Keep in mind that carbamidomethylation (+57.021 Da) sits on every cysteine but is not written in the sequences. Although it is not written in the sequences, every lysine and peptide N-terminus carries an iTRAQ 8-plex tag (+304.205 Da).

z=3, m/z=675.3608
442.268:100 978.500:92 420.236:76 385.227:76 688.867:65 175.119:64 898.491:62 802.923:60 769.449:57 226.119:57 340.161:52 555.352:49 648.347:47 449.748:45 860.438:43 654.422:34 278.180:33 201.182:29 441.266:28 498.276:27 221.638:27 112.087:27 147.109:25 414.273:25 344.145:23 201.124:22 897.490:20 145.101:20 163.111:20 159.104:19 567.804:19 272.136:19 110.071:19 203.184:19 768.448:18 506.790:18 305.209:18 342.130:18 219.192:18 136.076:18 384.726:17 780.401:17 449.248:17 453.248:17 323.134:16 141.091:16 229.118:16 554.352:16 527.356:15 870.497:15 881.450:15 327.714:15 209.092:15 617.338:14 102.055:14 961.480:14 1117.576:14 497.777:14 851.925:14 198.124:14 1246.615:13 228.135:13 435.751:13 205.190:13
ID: N(deam)LDIERPTYTNLNR (99%)
PTMs: deamidation on N1
Elemental formula: C80[13C]7H142N25[15N]O29
Explained intensity: 33%
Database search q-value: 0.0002
Observed mass: 2023.061 Da
Residues the ladder does not order: L2-D3, I4-E5, T10-N13
Annotation:
* 978.500 = y8
* 420.236 = b1
* 688.867 = y11²⁺
* 175.119 = y1
* 802.923 = y13²⁺
* 648.347 = b3
* 498.276 = y4-H2O
* 112.087 = immonium R-NH3
* 567.804 = y9²⁺
* 272.136 = y2-NH3
* 136.076 = immonium Y
* 780.401 = y6
* 881.450 = y7
* 617.338 = y5
* 102.055 = immonium E
* 961.480 = y8-NH3
* 1117.576 = y9-NH3
* 1246.615 = y10-NH3

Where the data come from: Taxonomy: Capra hircus. The sample: strain: Anhui white goat; material: ovary; itraq mix: prepubertal and pubertal ovaries. Cleaved with trypsin. The measurements were made on Q Exactive HF.